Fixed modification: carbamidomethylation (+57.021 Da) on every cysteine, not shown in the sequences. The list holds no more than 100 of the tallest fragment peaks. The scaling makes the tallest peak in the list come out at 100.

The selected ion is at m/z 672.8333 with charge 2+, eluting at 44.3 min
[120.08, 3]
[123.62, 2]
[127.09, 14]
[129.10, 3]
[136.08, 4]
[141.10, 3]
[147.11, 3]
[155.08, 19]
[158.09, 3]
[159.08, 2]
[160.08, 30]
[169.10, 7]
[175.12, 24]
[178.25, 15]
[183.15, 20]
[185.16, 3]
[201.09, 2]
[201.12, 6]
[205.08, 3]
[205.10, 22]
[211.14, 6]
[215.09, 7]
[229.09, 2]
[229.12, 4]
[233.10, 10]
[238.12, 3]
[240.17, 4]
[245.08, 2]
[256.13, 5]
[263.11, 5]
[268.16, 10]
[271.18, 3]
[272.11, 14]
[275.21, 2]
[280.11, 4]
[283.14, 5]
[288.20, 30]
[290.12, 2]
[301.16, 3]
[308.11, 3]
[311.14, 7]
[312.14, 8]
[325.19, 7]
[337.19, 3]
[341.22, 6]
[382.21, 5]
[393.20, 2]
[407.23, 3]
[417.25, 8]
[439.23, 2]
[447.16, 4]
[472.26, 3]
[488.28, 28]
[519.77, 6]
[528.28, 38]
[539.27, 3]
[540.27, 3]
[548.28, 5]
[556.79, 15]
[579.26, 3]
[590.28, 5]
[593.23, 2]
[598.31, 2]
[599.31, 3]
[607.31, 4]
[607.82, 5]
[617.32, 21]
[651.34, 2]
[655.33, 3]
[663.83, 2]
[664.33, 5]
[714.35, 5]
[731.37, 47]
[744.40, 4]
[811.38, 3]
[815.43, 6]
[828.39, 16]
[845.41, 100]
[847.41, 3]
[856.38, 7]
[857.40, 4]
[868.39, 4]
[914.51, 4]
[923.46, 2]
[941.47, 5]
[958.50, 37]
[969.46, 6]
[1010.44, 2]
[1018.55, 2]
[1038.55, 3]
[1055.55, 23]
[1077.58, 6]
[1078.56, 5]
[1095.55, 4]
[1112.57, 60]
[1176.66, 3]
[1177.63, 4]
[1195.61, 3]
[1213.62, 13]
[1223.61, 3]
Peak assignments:
y1: 175.12
y2: 288.20
y3: 417.25
y4: 488.28
y5: 617.32
y6: 731.37
y7: 845.41
y8: 958.50
y9: 1055.55
y9++: 528.28
y10: 1112.57
y10++: 556.79
y11: 1213.62
y11++: 607.31
b2: 233.10
b3: 290.12
y1-NH3: 158.09
y2-NH3: 271.18
y5-H2O: 599.31
y6-NH3: 714.35
y7-NH3: 828.39
y8-NH3: 941.47
y9-NH3++: 519.77
y10-NH3: 1095.55
y10-NH3++: 548.28
y11-H2O: 1195.61
y11-H2O++: 598.31
b2-H2O: 215.09
b3-H2O: 272.11
a2: 205.10
parent-H2O++: 663.83
internal GP-CO: 127.09
internal GP: 155.08
internal TG: 159.08
internal PL-CO: 183.15
internal EA: 201.09
internal PL: 211.14
internal NN: 229.09
internal TGP-H2O: 238.12
internal TGP: 256.13
internal GPL: 268.16
internal PLN: 325.19
internal GPLN: 382.21
internal PLNN: 439.23
y11++ 13C: 607.82
What it could be:
  MTGPLNNEAELR - near certain
Backbone bonds with an ion: 11 of 11
Termini: one end was not made by the enzyme
Order not shown by the fragments: none

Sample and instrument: Material from Moorella thermoacetica ATCC 39073 was analysed. Experimental condition: strain: ATCC 39073. Cleavage enzyme: trypsin. Mass spectrometer Orbitrap Fusion Lumos, fragmentation HCD.